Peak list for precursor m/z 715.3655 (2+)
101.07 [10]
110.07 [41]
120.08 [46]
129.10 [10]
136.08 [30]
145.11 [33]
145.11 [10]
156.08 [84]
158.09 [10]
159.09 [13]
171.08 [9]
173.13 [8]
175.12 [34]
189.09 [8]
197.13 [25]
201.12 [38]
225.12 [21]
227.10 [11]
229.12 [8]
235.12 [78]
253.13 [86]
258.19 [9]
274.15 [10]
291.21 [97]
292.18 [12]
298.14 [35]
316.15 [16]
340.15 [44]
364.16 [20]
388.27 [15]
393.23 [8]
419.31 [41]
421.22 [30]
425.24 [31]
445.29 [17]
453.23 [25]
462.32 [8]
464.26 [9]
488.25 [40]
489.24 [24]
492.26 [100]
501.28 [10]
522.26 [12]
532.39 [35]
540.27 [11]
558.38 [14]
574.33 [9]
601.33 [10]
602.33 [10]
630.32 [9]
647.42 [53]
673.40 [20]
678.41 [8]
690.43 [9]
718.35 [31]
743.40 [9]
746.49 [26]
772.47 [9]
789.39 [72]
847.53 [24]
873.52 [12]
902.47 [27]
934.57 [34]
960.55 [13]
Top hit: [iTRAQ4plex]-FEAPEALFQPH
Chance of being right: 99%
Modified residues: an iTRAQ 4-plex tag on the N-terminus
Formula: C65[13C]3H96N15[15N]O18
Bonds covered: 8 of 10
Taxon: Mus musculus
Stretches of unproven order: P4-E5, F8-Q9
Identified fragments: 156.08: y1+, 253.13: y2+, 292.18: b1+, 421.22: b2+, 492.26: b3+, 718.35: b5+, 789.39: b6+, 902.47: b7+, 235.12: y2-H2O+, 364.16: y3-NH3+, 393.23: a2+, 464.26: a3+, 298.14: internal EAP, 101.07: immonium Q, 110.07: immonium H, 120.08: immonium F, 145.11: tag ion

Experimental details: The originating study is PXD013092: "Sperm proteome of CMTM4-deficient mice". Sample organism: Mus musculus. Cmtm4 knockout mice made by CRISPR-Cas9 show male infertility. Sperm proteins from pooled knockout and wild-type mice were compared by iTRAQ-labelled quantitative proteomics. Sample conditions: material: sperm; itraq mix: Cmtm4 knockout and wild type. Digestion: trypsin. Tandem mass spectra were obtained on Q Exactive.